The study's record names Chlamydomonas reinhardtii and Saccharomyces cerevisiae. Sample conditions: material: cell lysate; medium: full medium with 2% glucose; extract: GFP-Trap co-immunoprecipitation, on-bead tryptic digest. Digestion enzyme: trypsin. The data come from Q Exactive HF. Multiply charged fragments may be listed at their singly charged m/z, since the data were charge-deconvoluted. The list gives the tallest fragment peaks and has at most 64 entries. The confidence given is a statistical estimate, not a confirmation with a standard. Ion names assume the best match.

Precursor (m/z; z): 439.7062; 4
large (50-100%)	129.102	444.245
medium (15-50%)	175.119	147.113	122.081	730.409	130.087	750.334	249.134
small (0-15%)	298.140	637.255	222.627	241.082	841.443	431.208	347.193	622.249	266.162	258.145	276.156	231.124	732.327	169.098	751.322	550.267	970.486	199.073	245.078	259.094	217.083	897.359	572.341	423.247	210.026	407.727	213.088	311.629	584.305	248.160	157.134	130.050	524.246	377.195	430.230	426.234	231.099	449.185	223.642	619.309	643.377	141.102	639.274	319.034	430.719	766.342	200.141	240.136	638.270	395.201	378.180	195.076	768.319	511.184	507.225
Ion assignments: y1 147.11, y2 276.16, y3 347.19, y4 444.25, y4++ 222.63, y5 572.34, y6 643.38, y7 730.41, y8++ 430.23, b2 266.16, b3 395.20, b4 524.25, b5 639.27, b6 768.32, b7 897.36, b7++ 449.19, y1-H2O 129.10, y1-NH3 130.09, y2-H2O 258.15, y4-H2O 426.23, y8-H2O 841.44, y9-H2O 970.49, y10-H2O++ 550.27, b2-NH3 249.13, b3-H2O 377.20, b3-NH3 378.18, b4-NH3 507.23, b5-NH3 622.25, b5-NH3++ 311.63, internal-PA-CO 141.10, internal-PA 169.10, internal-ES-H2O 199.07, internal-AK 200.14, internal-ES 217.08, internal-EE-CO 231.10, internal-EE-H2O 241.08, internal-ED 245.08, internal-EE 259.09, internal-PAE 298.14
Assignment: KHEEDEEESAKPAEK
Estimated confidence: secure
Could also be: none
Modified residues: none
Calculated mass: 1754.7959 Da
Source protein: FK506-binding protein 4 (FPR4, Q06205)
Observed mass: 1754.796 Da
Residues the ladder does not order: K1-H2